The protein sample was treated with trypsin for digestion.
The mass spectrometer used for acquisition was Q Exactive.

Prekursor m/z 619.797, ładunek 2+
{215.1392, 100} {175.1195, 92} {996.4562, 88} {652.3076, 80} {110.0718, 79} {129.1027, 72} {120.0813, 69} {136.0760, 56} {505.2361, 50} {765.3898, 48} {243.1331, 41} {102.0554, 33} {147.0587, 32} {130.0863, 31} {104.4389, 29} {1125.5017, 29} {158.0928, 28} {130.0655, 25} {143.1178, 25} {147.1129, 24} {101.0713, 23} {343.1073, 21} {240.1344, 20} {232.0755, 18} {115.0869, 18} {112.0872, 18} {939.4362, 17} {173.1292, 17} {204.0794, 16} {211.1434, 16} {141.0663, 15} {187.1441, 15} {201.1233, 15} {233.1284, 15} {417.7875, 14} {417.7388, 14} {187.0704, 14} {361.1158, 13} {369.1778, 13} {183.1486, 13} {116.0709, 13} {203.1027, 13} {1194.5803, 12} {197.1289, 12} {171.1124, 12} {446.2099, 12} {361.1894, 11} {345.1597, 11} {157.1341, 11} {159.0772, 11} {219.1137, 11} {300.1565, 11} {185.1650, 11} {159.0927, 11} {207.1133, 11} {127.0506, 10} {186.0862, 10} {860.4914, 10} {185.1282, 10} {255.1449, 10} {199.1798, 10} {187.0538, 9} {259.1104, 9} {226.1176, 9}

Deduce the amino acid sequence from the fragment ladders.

With a charge of 2+, the precursor at m/z 619.797 amounts to 1237.579 Da as a neutral molecule.

y ladder (C-terminus first), start = water + proton (19.018):
y1 175.1195: +156.1017 = R
y 361.1894: +186.0699 = perhaps W, or A + D, or E + G (order unknown)
y 505.2361: +144.0467 = perhaps G + S (order unknown)
y 652.3076: +147.0715 = F
y 765.3898: +113.0822 = L/I
y 939.4362: +174.0464 = a mass that would fit S + S
y 996.4562: +57.0200 = G
y 1125.5017: +129.0455 = E
From the end of the y ladder to the whole peptide (MH+): 113.09 = L/I

b series, N-terminal residue first, counted from a proton (1.007):
b2 243.1331: +242.1258 = perhaps E + L/I, or K + N (order unknown)
b3 300.1565: +57.0234 = G

So far the sequence reads LEG[174.0464 Da]LF[144.0467 Da][186.0699 Da]R, with masses in place of the unread parts. Each L may be isoleucine.

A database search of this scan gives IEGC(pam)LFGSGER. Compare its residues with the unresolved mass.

C(pam) weighs 174.046, for the gap of 174.0464.
GS weighs 144.053, for the gap of 144.0467.
GE weighs 186.064, for the gap of 186.0699.
Whole peptide: calculated 1237.576 Da, measured 1237.579.

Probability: 0.90
Annotated peaks: Imm-E at 102.0554, Imm-R-NH3 at 112.0872, Imm-F at 120.0813, y1-NH3+ at 158.0928, int. EG-CO at 159.0772, y1+ at 175.1195, int. EG at 187.0704, int. GC(pam)-CO at 204.0794, a2+ at 215.1392, int. GC(pam) at 232.0755, b2+ at 243.1331, b3+ at 300.1565, int. EGC(pam)-H2O at 343.1073, int. GC(pam)L at 345.1597, int. EGC(pam) at 361.1158, y3+ at 361.1894, y5+ at 505.2361, y6+ at 652.3076, y7+ at 765.3898, y8+ at 939.4362, y9+ at 996.4562, y10+ at 1125.5017